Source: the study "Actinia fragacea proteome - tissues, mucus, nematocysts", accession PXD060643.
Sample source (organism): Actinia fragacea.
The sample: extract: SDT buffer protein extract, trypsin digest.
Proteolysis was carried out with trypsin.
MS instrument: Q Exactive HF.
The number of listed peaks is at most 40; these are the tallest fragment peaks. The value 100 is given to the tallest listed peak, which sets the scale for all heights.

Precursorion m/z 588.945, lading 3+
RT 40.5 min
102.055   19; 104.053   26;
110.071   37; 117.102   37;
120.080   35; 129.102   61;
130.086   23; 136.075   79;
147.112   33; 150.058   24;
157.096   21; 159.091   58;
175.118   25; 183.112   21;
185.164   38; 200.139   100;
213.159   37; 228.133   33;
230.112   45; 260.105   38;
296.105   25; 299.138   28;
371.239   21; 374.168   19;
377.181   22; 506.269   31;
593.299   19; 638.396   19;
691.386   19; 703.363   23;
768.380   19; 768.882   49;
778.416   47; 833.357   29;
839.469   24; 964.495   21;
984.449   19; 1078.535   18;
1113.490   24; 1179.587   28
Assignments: {"129.102": "y(1)-H2O+", "130.086": "y(1)-NH3+", "136.075": "Y immonium", "147.112": "y(1)+", "159.091": "W immonium", "260.105": "b(2)+", "691.386": "y(5)+", "778.416": "y(6)+", "964.495": "y(7)+", "1078.535": "y(8)+", "1179.587": "y(9)+"}
What it could be: {"VC[Carbamidomethyl]YYTNWSQYRPK": 0.99}
Modified residues: carbamidomethylation on C2; Molecular formula: C81H113N21O22S; Bonds covered: 7 of 12; Protein match: Acidic mammalian chitinase-like (LOC116305530, A0A6P8IZG9); Location: 23-35; Order not fixed by the main ion series: V1-C2, Q9-P12